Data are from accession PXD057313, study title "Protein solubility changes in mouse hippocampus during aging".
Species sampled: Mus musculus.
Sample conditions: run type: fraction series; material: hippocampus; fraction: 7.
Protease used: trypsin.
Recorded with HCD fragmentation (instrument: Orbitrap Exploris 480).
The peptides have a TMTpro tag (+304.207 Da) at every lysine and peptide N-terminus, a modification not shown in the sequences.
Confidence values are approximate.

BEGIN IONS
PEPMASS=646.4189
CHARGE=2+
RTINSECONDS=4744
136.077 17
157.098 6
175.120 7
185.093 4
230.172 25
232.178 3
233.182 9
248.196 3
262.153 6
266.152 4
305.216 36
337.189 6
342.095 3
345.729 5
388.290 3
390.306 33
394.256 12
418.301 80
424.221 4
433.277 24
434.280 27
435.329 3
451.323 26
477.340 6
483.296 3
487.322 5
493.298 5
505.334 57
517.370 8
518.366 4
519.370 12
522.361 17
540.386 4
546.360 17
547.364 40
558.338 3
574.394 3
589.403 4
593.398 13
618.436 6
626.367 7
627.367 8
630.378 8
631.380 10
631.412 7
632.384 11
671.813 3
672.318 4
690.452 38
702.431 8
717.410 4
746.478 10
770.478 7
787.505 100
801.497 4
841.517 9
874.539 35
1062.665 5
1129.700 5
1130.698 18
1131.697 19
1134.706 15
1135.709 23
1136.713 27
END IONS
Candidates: {"LSPPAAK": "99%"}
PTMs: only the fixed ones
Calculated mass: 1290.8157 Da
Error: +5.9 ppm
Bond coverage: 6 of 6
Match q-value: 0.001
Protein match: Rab3 GTPase-activating protein non-catalytic subunit (Rab3gap2, Q8BMG7)
Position in protein: 905-911
Neutral mass: 1290.823 Da
Interpreted peaks: int(SP-CO) 157.098, int(SP) 185.093, int(PPA) 266.152, whole tag 305.216, int(PPAA) 337.189, y4++ 345.729, a1 390.306, y5++ 394.256, b1 418.301, y1 451.323, a2 477.340, b2-H2O 487.322, b2 505.334, y2 522.361, a3 574.394, y3 593.398, y4 690.452, b5 770.478, y5 787.505, b6 841.517, y6 874.539